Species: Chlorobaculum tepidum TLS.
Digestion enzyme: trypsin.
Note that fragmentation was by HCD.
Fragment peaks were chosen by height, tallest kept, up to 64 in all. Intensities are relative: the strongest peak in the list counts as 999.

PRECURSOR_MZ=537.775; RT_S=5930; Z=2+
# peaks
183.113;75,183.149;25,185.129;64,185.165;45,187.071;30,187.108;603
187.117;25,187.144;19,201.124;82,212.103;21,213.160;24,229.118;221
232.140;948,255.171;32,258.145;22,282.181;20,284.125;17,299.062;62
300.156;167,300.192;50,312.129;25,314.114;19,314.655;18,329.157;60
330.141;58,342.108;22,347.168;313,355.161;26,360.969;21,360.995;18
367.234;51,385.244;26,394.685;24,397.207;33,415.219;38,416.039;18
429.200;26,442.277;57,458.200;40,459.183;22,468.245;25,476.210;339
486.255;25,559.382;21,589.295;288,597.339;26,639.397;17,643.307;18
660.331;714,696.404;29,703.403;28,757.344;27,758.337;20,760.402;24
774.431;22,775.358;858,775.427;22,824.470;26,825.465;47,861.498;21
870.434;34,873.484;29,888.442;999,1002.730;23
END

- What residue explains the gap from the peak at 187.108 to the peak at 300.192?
  Spacing 113.084 -> leucine or isoleucine (L/I), residue mass 113.084.

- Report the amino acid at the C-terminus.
  Arginine, i.e. R.

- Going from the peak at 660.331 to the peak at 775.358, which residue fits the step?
  For a gap of 115.027, the match is aspartate (D), with residue mass 115.027.

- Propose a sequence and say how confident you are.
  SVLDALEN(deam)GR
Est. probability: 99%
Not ruled out: none

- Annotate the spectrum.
  185.129,internal AL
185.165,internal VL-CO
187.071,internal DA
187.108,b(2)
201.124,internal LD-CO
213.160,internal VL
229.118,internal LD
232.140,y(2)
282.181,b(3)-H2O
300.156,internal LDA
300.192,b(3)
329.157,y(3)-H2O
330.141,y(3)-NH3
347.168,y(3)
397.207,b(4)-H2O
415.219,b(4)
429.200,internal DALE
458.200,y(4)-H2O
459.183,y(4)-NH3
468.245,b(5)-H2O
476.210,y(4)
486.255,b(5)
589.295,y(5)
643.307,y(6)-NH3
660.331,y(6)
757.344,y(7)-H2O
758.337,y(7)-NH3
775.358,y(7)
870.434,y(8)-H2O
888.442,y(8)

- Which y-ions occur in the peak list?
  y2, y3, y4, y5, y6, y7 and y8.

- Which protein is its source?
  PTS system, IIA component (CT0629, Q8KEQ6), residues 4 to 13.